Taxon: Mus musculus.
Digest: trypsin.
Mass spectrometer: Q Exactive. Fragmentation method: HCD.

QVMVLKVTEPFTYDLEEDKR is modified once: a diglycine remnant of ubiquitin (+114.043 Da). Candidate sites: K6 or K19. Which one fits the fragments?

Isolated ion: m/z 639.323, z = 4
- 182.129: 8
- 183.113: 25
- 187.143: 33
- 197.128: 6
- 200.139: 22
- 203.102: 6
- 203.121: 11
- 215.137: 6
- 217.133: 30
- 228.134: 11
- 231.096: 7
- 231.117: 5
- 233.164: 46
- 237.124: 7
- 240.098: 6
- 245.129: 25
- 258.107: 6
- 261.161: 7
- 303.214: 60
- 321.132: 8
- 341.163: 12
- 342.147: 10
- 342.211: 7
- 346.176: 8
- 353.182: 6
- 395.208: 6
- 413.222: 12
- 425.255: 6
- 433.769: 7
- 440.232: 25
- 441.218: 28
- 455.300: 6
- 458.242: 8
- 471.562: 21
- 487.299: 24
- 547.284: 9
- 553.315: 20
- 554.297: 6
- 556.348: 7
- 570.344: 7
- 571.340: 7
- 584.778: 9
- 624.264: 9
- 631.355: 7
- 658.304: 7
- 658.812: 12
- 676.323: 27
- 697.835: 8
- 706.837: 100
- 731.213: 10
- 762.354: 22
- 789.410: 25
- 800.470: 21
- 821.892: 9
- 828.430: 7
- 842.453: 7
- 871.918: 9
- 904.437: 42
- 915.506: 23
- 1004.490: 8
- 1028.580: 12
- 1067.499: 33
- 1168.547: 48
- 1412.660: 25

QVMVLK[GG]VTEPFTYDLEEDKR, with K6 as the site. The signal assigned to y2 at 303.214, y11(2+) at 706.837 and y9 at 1168.547 is compatible with K6 and not with K19.

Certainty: 90%
Peaks accounted for: a2 200.139, int. TE-CO 203.102, int. VM-CO 203.121, int. PF-CO 217.133, b2 228.134, int. TE 231.096, int. VM 231.117, int. PF 245.129, y2 303.214, b3-H2O 341.163, b3-NH3 342.147, int. K[GG]V 342.211, int. PFT 346.176, y6(2+) 395.208, b4-H2O 440.232, b4-NH3 441.218, int. VLK[GG] 455.300, b4 458.242, y11(3+) 471.562, y4 547.284, b5-H2O 553.315, b5-NH3 554.297, int. LK[GG]VT 556.348, y9(2+) 584.778, int. PFTYD 624.264, y10(2+) 658.304, y5 676.323, y11-H2O(2+) 697.835, y11(2+) 706.837, y12-H2O(2+) 762.354, y6 789.410, y13(2+) 821.892, y7 904.437, y8 1067.499, y9 1168.547, y11 1412.660